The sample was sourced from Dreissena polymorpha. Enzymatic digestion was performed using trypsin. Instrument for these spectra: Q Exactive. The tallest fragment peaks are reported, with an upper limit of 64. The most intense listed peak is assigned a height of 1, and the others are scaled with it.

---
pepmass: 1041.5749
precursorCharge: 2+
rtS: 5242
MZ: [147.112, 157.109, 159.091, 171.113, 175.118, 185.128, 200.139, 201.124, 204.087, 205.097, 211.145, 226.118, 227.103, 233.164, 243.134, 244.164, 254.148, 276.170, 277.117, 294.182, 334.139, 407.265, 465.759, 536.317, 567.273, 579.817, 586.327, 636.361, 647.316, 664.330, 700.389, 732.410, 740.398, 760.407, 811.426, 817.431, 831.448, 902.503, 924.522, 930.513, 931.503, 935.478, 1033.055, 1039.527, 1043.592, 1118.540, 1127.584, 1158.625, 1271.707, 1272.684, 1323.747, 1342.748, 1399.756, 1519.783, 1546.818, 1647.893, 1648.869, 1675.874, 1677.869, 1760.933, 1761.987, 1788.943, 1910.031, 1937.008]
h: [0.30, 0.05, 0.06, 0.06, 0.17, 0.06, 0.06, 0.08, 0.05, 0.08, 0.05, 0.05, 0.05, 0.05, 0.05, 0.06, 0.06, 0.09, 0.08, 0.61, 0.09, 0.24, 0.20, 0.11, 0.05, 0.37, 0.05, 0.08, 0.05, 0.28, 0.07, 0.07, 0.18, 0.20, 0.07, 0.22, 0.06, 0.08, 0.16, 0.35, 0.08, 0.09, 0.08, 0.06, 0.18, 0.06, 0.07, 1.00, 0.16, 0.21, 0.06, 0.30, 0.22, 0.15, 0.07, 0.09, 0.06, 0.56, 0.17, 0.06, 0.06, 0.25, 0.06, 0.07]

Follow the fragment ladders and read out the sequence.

The precursor sits at m/z 1041.5749 with charge 2+, so the neutral mass is 2081.135 Da.

Start at 19.018 (water plus a proton) and follow the y series from the C-terminus:
y1 147.112: +128.094 = K
y2 294.182: +147.070 = F
y3 407.265: +113.083 = L/I
y4 536.317: +129.052 = E
y6 740.398: +204.081 = perhaps F + G (order unknown)
y7 811.426: +71.028 = A
y8 924.522: +113.096 = L/I
The gap from the last y ion to the whole peptide (MH+) is 1157.62, which corresponds to an unresolved gap

From a start of one proton (1.007), the b ions read from the N-terminal end:
b? 647.316: +646.309 = an unresolved gap
b? 760.407: +113.091 = L/I
b? 817.431: +57.024 = G
b? 930.513: +113.082 = L/I
b? 1043.592: +113.079 = L/I
b? 1158.625: +115.033 = D
b? 1271.707: +113.082 = L/I
b? 1342.748: +71.041 = A
b? 1399.756: +57.008 = G
b? 1546.818: +147.062 = F
b? 1675.874: +129.056 = E
b? 1788.943: +113.069 = L/I
From the last b ion up to MH+ less water: 275.19 = an unresolved gap

That gives <646.309>LGLLDLAGFELFK; these steps do not settle the rest. Leu and Ile weigh the same, so both are written L.

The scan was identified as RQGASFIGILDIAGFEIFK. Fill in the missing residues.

Gap 646.309 -> RQGASF (646.319)
The peptide's calculated mass is 2081.131 Da.

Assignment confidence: confident, 99%
Identified fragments: 147.112 = y1, 294.182 = y2, 407.265 = y3, 536.317 = y4, 740.398 = y6, 811.426 = y7, 924.522 = y8, 1039.527 = y9, 647.316 = b6, 760.407 = b7, 817.431 = b8, 930.513 = b9, 465.759 = b9^2+, 1043.592 = b10, 1158.625 = b11, 579.817 = b11^2+, 1271.707 = b12, 636.361 = b12^2+, 1342.748 = b13, 1399.756 = b14, 700.389 = b14^2+, 1546.818 = b15, 1675.874 = b16, 1788.943 = b17, 276.170 = y2-18, 732.410 = a7, 1033.055 = prec-17^2+, 171.113 = IG internal, 185.128 = IA internal, 205.097 = GF internal, 243.134 = EI internal, 277.117 = FE internal, 334.139 = GFE internal